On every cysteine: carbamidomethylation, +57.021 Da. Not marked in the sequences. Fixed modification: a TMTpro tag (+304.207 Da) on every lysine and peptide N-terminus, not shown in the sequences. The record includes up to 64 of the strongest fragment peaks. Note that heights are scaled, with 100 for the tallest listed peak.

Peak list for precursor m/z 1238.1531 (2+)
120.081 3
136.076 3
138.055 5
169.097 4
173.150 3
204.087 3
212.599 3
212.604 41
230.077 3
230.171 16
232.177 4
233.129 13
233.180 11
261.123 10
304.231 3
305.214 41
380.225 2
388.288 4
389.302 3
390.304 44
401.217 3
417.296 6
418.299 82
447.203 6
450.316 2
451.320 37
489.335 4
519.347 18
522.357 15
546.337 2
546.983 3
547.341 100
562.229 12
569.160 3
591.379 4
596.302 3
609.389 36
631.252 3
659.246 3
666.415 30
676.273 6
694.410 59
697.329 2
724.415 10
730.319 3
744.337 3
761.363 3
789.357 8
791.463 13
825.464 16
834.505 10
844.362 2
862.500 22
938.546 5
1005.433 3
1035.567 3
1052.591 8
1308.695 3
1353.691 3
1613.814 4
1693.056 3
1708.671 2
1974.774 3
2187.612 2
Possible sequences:
1. LEFPAPYWDNITDSAK - 99%
Modifications: only the fixed ones; Calculated mass: 2474.2979 Da; Bond coverage: 14 of 15; Measured neutral mass: 2474.292 Da
Marked peaks:
F immonium	120.081
Y immonium	136.076
int PA	169.097
int DN	230.077
int PY-CO	233.129
int PY	261.123
tag ion	305.214
a1	390.304
b1	418.299
int PYW	447.203
y1	451.320
a2	519.347
y2	522.357
b2	547.341
int PYWD	562.229
y3-H2O	591.379
y3	609.389
a3	666.415
int PYWDN	676.273
b3	694.410
y4	724.415
int PAPYWD	730.319
int PYWDNI	789.357
b4	791.463
y5	825.464
a5	834.505
b5	862.500
y6	938.546
y7-NH3	1035.567
y7	1052.591
b8	1308.695
y9	1353.691
y11	1613.814

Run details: Sample source (organism): Rattus norvegicus. Sample conditions: material: whole brain. The proteins underwent trypsin digestion. Note that the data were acquired on Orbitrap Fusion with HCD fragmentation.